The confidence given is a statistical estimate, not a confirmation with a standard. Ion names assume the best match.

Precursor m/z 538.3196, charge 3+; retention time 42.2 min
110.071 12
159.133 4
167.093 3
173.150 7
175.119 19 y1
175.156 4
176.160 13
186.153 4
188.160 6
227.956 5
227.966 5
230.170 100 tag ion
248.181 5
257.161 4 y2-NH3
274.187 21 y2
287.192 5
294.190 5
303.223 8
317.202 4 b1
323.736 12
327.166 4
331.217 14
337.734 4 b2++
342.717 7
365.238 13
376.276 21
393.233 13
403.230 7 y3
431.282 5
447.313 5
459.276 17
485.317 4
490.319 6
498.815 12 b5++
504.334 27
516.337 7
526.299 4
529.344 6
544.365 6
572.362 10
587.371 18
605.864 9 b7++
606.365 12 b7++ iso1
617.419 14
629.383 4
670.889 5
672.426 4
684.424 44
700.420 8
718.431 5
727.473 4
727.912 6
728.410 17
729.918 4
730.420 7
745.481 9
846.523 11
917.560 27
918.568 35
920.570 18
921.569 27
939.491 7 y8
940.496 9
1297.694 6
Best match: (tmt)-SK(tmt)PPQVDEVR - 90%
Modifications: a TMT 6/10/11-plex tag on the N-terminus and a TMT 6/10/11-plex tag on K2
Calculated mass: 1611.9350 Da
Precursor mass error: +1.2 ppm
Intensity explained: 27%
Bond coverage: 6 of 9
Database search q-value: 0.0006
Protein's organism: Drosophila melanogaster
Residues the ladder does not order: P3-Q5, V6-D7

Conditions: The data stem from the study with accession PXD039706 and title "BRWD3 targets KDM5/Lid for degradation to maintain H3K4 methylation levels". Species of origin: Drosophila melanogaster. Conditions of this sample: material: embryos; time: 18-24 h after egg laying; extract: anti-HA immunoprecipitation; mixed conditions: BRWD3-HA IP and Oregon-R control IP, 3 replicates each. The protein sample was treated with trypsin for digestion. Fragmentation was carried out by HCD, with Orbitrap Fusion as the instrument.